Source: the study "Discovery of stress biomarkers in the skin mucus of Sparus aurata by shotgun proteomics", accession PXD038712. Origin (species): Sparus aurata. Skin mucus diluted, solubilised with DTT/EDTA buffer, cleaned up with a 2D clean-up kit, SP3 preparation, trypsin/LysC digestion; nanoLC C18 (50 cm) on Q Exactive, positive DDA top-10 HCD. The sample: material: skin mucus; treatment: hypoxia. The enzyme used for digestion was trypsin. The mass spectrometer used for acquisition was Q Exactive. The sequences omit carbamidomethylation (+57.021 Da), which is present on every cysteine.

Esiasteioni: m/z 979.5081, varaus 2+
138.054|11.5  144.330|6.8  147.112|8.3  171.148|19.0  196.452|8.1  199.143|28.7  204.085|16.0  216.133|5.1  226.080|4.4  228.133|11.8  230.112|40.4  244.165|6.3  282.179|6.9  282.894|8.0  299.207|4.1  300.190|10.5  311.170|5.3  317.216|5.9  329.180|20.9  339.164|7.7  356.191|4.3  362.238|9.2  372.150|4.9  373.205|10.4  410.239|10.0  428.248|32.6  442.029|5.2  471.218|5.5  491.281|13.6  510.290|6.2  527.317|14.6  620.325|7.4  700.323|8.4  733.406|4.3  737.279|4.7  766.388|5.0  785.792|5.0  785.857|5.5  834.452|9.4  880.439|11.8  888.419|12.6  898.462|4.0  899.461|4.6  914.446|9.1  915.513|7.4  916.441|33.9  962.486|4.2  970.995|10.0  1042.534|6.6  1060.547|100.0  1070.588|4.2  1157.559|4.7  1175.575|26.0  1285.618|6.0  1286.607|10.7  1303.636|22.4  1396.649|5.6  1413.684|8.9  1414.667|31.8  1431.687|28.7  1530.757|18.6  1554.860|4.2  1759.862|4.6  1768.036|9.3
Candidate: VVTQVQQDPETLEESKK
Probability correct: 0.99
Modifications: none | Explained intensity: 72% | Bonds covered: 13 of 16 | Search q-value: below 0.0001 | Species: Sparus aurata | Order not shown by the fragments: P9-E10, S15-K16
Matched peaks:
y1	147.112
a2	171.148
b2	199.143
int(SK)	216.133
int(QV)	228.133
int(TQ)	230.112
b3-H2O	282.179
b3	300.190
int(VTQ-H2O)	311.170
int(VTQ)	329.180
int(QVQ)	356.191
y3	362.238
int(QQD)	372.150
b4-H2O	410.239
b4	428.248
int(VQQD)	471.218
y4	491.281
b5-NH3	510.290
b5	527.317
y5	620.325
y6	733.406
y7	834.452
y15++	880.439
b8	898.462
precursor-NH3++	970.995
y9-H2O	1042.534
y9	1060.547
y10-H2O	1157.559
y10	1175.575
y11-H2O	1285.618
y11-NH3	1286.607
y11	1303.636
y12-H2O	1413.684
y12-NH3	1414.667
y12	1431.687
y13	1530.757
y15	1759.862